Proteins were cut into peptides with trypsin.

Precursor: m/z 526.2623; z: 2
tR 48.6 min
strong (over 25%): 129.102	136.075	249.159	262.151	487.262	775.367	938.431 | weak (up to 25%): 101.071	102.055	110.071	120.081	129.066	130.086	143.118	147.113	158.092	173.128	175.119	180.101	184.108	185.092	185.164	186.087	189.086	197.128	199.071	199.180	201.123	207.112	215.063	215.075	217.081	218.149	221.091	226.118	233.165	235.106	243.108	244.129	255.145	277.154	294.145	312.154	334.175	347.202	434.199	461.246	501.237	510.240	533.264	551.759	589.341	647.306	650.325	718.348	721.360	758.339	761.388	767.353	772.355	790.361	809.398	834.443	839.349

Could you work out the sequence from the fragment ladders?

The precursor at m/z 526.2623, charge 2+, has a neutral mass of 1050.510 Da.

We read the y series from the C-terminus, starting from water plus a proton (19.018):
y1 175.119: +156.101 = R
y2 262.151: +87.032 = S
y4 434.199: +172.048 = a gap that fits D + G (order open)
y5 533.264: +99.065 = V
y6 647.306: +114.042 = N
y7 718.348: +71.042 = A
y8 775.367: +57.019 = G
y9 938.431: +163.064 = Y
Delta (MH+ - last y): 113.09 = L/I

Beginning at a proton (1.007), read the b ions from the N-terminus:
b2 277.154: +276.147 = a gap that fits L/I + Y (order open)
b3 334.175: +57.021 = G

Result: LYGANV<gap 172.048>SR, incomplete where a mass is shown. Any L could be I.

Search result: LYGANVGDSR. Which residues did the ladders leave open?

The gap of 172.048 is GD, calculated 172.048.
Calculated mass 1050.509 Da; observed 1050.510 Da.

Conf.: 0.99
Annotated peaks:
GA-28 internal: 101.071
GA internal: 129.066
immonium Y: 136.075
y1-17: 158.092
y1: 175.119
AN internal: 186.087
YG internal: 221.091
GAN internal: 243.108
a2: 249.159
y2: 262.151
b2: 277.154
b3: 334.175
y4: 434.199
y5: 533.264
y6: 647.306
y7: 718.348
y8-17: 758.339
b8-18: 772.355
y8: 775.367
y9: 938.431